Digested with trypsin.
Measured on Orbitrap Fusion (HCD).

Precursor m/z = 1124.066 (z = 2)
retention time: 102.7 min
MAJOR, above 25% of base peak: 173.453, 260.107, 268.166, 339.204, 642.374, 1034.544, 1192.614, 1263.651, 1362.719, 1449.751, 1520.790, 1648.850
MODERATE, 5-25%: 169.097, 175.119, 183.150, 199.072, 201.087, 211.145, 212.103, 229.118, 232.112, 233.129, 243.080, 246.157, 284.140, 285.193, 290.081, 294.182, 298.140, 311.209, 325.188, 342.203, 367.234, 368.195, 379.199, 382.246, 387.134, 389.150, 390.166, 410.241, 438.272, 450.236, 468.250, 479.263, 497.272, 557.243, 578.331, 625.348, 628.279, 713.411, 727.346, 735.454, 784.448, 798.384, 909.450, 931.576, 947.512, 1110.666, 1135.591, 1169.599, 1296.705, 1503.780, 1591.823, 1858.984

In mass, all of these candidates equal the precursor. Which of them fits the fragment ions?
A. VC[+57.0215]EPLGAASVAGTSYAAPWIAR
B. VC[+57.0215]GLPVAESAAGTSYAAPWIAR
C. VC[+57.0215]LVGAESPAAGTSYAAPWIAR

Choice A, VC[+57.0215]EPLGAASVAGTSYAAPWIAR. Matched b and y fragment ions: 20 for A, 12 for B and 11 for C.

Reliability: 0.99
Assignments: int. AP = 169.097, y1 = 175.119, int. PL-CO = 183.150, int. PL = 211.145, a2 = 232.112, y2 = 246.157, b2 = 260.107, int. PLG = 268.166, int. PW = 284.140, int. C[+57.0215]E = 290.081, int. PLGA = 339.204, int. C[+57.0215]EP = 387.134, b3 = 389.150, int. PLGAA = 410.241, int. PLGAAS = 497.272, y5-NH3 = 625.348, y5 = 642.374, y6 = 713.411, b7 = 727.346, y7 = 784.448, b8 = 798.384, y8 = 947.512, y9 = 1034.544, y10 = 1135.591, y11 = 1192.614, y12 = 1263.651, y13 = 1362.719, y14 = 1449.751, y15 = 1520.790, y16 = 1591.823, y17 = 1648.850, y19 = 1858.984